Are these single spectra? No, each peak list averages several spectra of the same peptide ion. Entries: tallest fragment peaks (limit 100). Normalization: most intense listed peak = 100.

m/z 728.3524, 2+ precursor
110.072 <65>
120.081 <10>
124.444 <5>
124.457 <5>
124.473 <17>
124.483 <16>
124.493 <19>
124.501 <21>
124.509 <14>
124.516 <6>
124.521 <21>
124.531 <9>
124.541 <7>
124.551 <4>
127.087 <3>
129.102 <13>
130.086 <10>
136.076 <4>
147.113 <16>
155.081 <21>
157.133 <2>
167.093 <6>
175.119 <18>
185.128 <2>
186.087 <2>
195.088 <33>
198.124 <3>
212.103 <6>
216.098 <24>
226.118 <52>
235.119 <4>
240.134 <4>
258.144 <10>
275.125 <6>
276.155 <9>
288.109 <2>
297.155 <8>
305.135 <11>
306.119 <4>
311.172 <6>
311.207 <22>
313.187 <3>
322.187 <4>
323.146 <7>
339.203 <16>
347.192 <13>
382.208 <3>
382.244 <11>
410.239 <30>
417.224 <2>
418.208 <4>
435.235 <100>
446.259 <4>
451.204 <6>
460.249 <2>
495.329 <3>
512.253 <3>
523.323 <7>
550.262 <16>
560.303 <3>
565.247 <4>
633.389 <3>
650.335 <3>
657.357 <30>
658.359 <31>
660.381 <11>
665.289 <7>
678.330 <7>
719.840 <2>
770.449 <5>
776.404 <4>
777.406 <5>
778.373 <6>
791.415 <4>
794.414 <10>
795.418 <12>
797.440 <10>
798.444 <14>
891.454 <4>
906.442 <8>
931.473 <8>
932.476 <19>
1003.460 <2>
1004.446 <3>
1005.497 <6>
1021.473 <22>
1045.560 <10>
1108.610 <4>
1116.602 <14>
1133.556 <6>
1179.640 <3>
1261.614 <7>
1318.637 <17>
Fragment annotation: 110.072 immonium H | 136.076 immonium Y | 167.093 a2 | 175.119 y1 | 195.088 b2 | 305.135 b3-H2O | 306.119 b3-NH3 | 323.146 b3 | 417.224 y3-H2O | 418.208 y3-NH3 | 435.235 y3 | 451.204 b4 | 550.262 y4 | 565.247 b5 | 650.335 a6 | 665.289 y5 | 678.330 b6 | 719.840 p-NH3^2 | 778.373 y6 | 791.415 b7 | 891.454 y7 | 906.442 b8 | 1003.460 b9-H2O | 1004.446 b9-NH3 | 1005.497 y8 | 1021.473 b9 | 1133.556 y9 | 1261.614 y10 | 1318.637 y11
Peptide matches: {"HGQQNLIDDPYR": 0.99}
Modifications: none
Chemical formula: C62H94N20O21
Monoisotopic mass: 1454.6902 Da
Bond coverage: 10 of 11
Organism: Escherichia coli

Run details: Source species: Escherichia coli. Fragmentation was carried out by HCD.